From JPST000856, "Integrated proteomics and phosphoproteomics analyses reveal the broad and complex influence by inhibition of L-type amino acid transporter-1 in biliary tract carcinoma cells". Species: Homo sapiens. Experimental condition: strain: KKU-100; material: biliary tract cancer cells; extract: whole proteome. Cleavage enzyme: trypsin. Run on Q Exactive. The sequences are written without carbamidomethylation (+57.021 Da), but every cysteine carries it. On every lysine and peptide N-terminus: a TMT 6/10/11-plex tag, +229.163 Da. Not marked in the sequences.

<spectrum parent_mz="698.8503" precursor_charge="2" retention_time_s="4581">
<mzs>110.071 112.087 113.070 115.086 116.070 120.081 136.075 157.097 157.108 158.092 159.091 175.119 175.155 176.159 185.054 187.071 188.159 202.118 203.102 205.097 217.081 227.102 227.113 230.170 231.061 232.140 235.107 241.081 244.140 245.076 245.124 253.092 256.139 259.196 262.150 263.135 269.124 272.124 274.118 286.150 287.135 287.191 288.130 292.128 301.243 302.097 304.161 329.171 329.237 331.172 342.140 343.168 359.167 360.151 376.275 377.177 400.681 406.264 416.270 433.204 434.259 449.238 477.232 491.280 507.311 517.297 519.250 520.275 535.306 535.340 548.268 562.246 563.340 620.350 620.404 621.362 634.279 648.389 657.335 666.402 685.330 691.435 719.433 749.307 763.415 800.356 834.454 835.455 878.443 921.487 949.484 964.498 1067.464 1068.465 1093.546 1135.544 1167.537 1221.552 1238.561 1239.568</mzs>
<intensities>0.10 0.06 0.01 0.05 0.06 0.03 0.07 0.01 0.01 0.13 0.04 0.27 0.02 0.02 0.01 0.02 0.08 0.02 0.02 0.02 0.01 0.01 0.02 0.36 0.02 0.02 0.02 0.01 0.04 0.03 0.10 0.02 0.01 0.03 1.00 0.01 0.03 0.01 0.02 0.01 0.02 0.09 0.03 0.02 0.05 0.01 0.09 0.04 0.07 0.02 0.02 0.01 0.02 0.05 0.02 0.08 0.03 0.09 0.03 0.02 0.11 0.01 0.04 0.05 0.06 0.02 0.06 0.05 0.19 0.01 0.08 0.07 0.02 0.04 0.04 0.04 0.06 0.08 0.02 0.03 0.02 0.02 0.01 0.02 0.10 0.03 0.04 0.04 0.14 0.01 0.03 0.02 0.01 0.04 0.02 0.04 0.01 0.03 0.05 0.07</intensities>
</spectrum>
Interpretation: GFTLN[Deamidated]DAAN[Deamidated]SR, probability 99%
PTMs: deamidation on N5 and deamidation on N9; Calculated mass: 1395.6833 Da; Error: +2.0 ppm; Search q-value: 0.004; Precursor neutral mass: 1395.686 Da
Peak assignments: immonium R-NH3 at 112.087 | immonium F at 120.081 | y1-H2O at 157.108 | y1-NH3 at 158.092 | y1 at 175.119 | internal DA at 187.071 | intact tag at 230.170 | internal N[Deamidated]D at 231.061 | y2-H2O at 244.140 | y2-NH3 at 245.124 | a1 at 259.196 | y2 at 262.150 | b1 at 287.191 | internal N[Deamidated]DA at 302.097 | y3-H2O at 359.167 | y3-NH3 at 360.151 | y3 at 377.177 | a2 at 406.264 | b2 at 434.259 | internal FTLN[Deamidated] at 477.232 | a3 at 507.311 | b3-H2O at 517.297 | y5 at 519.250 | b3 at 535.306 | y6 at 634.279 | b4 at 648.389 | y7 at 749.307 | b5 at 763.415 | b6 at 878.443 | a7 at 921.487 | b7 at 949.484 | b9 at 1135.544